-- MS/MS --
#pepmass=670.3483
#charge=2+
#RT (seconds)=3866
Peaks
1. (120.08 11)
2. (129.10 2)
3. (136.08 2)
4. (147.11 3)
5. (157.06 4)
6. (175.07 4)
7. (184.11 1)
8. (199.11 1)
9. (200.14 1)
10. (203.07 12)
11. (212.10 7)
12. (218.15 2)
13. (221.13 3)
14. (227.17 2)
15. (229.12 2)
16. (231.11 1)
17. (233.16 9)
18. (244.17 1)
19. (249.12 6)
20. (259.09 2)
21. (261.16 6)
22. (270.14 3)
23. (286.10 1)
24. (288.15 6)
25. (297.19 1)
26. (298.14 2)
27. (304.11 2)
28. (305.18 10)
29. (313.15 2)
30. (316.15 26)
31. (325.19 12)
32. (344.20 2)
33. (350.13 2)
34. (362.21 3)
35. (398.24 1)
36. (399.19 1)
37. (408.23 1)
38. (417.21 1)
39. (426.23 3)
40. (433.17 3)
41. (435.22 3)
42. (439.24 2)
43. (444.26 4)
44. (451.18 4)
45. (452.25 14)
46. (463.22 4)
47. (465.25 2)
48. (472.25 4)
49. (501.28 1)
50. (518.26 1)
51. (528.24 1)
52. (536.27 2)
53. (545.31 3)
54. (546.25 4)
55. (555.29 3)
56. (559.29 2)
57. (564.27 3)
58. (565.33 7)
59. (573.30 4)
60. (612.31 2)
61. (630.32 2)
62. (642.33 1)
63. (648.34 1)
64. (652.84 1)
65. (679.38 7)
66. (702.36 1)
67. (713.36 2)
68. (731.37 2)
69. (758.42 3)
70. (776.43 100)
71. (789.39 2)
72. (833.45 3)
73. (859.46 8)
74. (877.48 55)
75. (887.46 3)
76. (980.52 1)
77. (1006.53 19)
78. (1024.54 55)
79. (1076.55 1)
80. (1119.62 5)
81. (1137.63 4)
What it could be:
* SDIFTPNLFSAK (99%)
Chemical formula: C62H94N14O19
Mass error: +0.1 ppm
Share of listed intensity explained: 86%
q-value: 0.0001
From protein: Protein map (map, Q99QS1)
Position in protein: 447-458
Taxon: Staphylococcus aureus
Stretches of unproven order: S1-D2
Peak labels: 120.08: Imm-F, 129.10: y1-H2O, 147.11: y1, 175.07: a2, 184.11: internal PN-CO, 199.11: internal TP, 200.14: y2-H2O, 203.07: b2, 212.10: internal PN, 218.15: y2, 221.13: internal FT-CO, 229.12: internal DI, 231.11: internal FT-H2O, 233.16: internal IF-CO, 249.12: internal FT, 261.16: internal IF, 288.15: a3, 298.14: b3-H2O, 305.18: y3, 313.15: internal TPN, 316.15: b3, 325.19: internal PNL, 344.20: internal IFT-H2O, 362.21: internal IFT, 426.23: internal TPNL, 435.22: y4-NH3, 439.24: y8(2+), 452.25: y4, 463.22: b4, 472.25: internal PNLF, 536.27: a5, 546.25: b5-H2O, 559.29: internal PNLFS, 564.27: b5, 565.33: y5, 630.32: internal PNLFSA, 679.38: y6, 758.42: y7-H2O, 776.43: y7, 859.46: y8-H2O, 877.48: y8, 1006.53: y9-H2O, 1024.54: y9, 1119.62: y10-H2O, 1137.63: y10

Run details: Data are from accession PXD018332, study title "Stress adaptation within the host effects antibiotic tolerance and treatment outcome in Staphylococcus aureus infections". Source species: Staphylococcus aureus. Peptides were produced with trypsin as the protease. Acquired on Q Exactive.